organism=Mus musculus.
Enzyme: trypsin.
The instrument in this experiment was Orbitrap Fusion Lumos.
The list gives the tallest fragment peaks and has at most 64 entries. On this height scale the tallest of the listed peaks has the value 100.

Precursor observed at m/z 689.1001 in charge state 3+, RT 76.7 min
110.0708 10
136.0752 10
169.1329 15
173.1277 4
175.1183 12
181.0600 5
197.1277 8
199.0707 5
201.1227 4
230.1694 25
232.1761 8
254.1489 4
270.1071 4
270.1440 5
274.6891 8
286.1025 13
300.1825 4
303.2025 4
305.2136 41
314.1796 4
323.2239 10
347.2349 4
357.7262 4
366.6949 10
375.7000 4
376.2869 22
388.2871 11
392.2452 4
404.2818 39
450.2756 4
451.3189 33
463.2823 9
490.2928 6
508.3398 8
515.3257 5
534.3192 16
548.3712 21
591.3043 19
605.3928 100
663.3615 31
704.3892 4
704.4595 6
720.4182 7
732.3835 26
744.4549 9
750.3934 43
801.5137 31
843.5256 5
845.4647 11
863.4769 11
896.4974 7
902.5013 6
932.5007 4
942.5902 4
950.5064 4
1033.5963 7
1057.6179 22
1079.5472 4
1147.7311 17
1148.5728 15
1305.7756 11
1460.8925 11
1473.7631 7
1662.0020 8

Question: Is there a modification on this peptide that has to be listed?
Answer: Yes. On the peptide: a TMTpro tag on the N-terminus, a TMTpro tag on K4 and a TMTpro tag on K11.

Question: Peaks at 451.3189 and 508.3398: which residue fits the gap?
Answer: Peak-to-peak difference 57.0209; matches glycine (G), residue mass 57.0215.

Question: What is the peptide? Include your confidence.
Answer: (tmtpro)-VPVK(tmtpro)DVVDPGK(tmtpro) (almost certain)

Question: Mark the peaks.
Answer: {"270.11": "int DPG", "303.20": "y3++", "305.21": "intact tag", "376.29": "a1+", "404.28": "b1+", "451.32": "y1+", "508.34": "y2+", "605.39": "y3+", "720.42": "y4+", "744.45": "int PVK(tmtpro)D", "843.53": "int PVK(tmtpro)DV", "942.59": "int PVK(tmtpro)DVV", "1147.73": "b5+", "1460.89": "b8+", "1662.00": "y10+"}
Likely also present: (tmtpro)-SAAESISESVPVGPK(tmtpro) [z=3] - b2+ 463.28, b3+ 534.32, y2+ 548.37, b4+ 663.36, y4+ 704.46, b5+ 750.39, y5+ 801.51, b6+ 863.48, b7+ 950.51, b8+ 1079.55